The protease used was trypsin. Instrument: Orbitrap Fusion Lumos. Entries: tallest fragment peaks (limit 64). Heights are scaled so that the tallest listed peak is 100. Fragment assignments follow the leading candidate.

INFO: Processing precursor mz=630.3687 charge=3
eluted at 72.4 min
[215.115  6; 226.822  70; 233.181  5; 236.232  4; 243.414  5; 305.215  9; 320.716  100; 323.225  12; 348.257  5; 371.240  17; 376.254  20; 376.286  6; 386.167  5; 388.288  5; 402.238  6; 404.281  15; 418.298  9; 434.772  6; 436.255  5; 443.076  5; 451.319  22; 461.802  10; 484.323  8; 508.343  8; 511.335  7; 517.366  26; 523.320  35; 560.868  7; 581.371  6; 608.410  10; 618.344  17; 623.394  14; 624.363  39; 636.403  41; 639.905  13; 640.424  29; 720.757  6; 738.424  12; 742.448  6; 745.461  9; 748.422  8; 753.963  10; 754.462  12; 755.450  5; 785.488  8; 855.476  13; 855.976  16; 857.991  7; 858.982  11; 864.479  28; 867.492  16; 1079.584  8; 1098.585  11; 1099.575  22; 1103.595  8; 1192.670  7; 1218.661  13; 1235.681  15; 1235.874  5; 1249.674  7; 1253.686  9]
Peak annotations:
* 305.215 = cleaved tag
* 320.716 = y5^2
* 348.257 = a1
* 371.240 = y3
* 376.254 = b1
* 386.167 = internal P(+15.99)GSQ
* 434.772 = y7^2
* 523.320 = b2
* 608.410 = a3
* 618.344 = y11-H2O^2
* 623.394 = y5-NH3
* 624.363 = precursor-H2O^3
* 636.403 = b3
* 640.424 = y5
* 738.424 = y6-NH3
* 748.422 = y13-H2O^2
* 755.450 = y6
* 857.991 = b13^2
* 1235.681 = y11-H2O
* 1249.674 = b9
* 1253.686 = y11
Putative peptide: (+304.21)-AFLP(+15.99)GSQIDLRPVR, probability 0.70
Neutral mass: 1888.084 Da